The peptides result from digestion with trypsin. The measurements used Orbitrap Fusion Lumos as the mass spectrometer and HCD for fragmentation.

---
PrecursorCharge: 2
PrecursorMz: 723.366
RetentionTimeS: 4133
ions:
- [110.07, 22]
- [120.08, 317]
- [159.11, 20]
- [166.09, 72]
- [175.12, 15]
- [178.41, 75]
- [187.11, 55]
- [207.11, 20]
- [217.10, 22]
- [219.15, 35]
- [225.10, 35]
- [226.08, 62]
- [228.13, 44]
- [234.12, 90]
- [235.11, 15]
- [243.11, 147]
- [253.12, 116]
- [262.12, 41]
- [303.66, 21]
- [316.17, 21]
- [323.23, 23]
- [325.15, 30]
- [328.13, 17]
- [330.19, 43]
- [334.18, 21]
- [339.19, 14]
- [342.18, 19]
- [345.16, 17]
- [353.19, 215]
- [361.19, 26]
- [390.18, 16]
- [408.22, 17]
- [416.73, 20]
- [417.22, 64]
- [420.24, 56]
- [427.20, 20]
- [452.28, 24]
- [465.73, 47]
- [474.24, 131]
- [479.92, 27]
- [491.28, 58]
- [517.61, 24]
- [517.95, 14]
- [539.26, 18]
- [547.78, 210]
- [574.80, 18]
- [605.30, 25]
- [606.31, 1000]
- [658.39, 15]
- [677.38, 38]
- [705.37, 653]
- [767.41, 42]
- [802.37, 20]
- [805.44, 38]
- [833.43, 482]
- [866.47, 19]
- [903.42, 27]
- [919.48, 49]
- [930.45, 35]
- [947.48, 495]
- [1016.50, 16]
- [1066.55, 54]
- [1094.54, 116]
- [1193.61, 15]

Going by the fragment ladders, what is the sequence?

Charge 2+ and m/z 723.366 put the neutral mass of the precursor at 1444.717 Da.

b series, N-terminal end first, starting from the mass of a proton (1.007):
b1 420.24: +419.23 = D with the terminal +304.21
b2 491.28: +71.04 = A
b3 606.31: +115.03 = D
b4 705.37: +99.06 = V
b5 833.43: +128.06 = Q
b6 947.48: +114.05 = N
b7 1094.54: +147.06 = F
b8 1193.61: +99.07 = V
Going from the last b ion to the whole peptide (MH+ minus water): 234.10 = possibly A + Y, or F + S, or H + P

What the steps support is (+304.21)-DADVQNFV[234.10 Da]; they leave the rest open.

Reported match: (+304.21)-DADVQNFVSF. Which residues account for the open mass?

234.10: SF, 234.100 by calculation
Calculated mass 1444.716 Da; observed 1444.717 Da.

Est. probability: 99%
Explained peaks: 166.09 is y1+ | 253.12 is y2+ | 420.24 is b1+ | 491.28 is b2+ | 606.31 is b3+ | 705.37 is b4+ | 833.43 is b5+ | 947.48 is b6+ | 1094.54 is b7+ | 1193.61 is b8+ | 235.11 is y2-H2O+ | 334.18 is y3-H2O+ | 930.45 is b6-NH3+ | 677.38 is a4+ | 805.44 is a5+ | 919.48 is a6+ | 1066.55 is a7+ | 159.11 is int VS-CO | 187.11 is int VS | 228.13 is int VQ | 234.12 is int NF-CO | 243.11 is int QN | 262.12 is int NF | 342.18 is int VQN | 361.19 is int NFV | 390.18 is int QNF | 120.08 is immonium F